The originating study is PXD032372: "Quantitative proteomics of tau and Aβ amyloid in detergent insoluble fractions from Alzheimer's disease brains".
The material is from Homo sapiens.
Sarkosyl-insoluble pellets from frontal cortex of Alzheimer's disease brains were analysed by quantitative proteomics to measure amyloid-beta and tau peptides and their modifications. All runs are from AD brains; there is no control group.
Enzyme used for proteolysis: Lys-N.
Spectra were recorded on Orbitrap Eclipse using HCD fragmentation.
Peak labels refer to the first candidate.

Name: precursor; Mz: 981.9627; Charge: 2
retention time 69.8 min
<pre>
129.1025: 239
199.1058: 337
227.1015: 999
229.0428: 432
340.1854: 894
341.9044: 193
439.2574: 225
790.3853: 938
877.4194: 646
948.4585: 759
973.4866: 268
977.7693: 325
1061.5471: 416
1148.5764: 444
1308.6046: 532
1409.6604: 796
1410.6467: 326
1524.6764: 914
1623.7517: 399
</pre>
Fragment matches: 199.1058 (a2+); 227.1015 (b2+); 340.1854 (b3+); 439.2574 (b4+); 790.3853 (y7+); 877.4194 (y8+); 948.4585 (y9+); 1061.5471 (y10+); 1148.5764 (y11+); 1308.6046 (y12+); 1409.6604 (y13+); 1410.6467 (b14-H2O+); 1524.6764 (y14+); 1623.7517 (y15+)
Candidate sequences:
1. PEIVDTC[+57.0215]SLASPASVC[+57.0215]RT (prob. 0.99)
Molecular formula: C80H135N23O30S2
Precursor mass error: -4.0 ppm
Matched intensity: 86%
Cleavages seen: 10 of 17
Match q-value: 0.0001
Organism: Homo sapiens
Observed mass: 1961.911 Da
Order taken from the database: P1-E2, P12-T18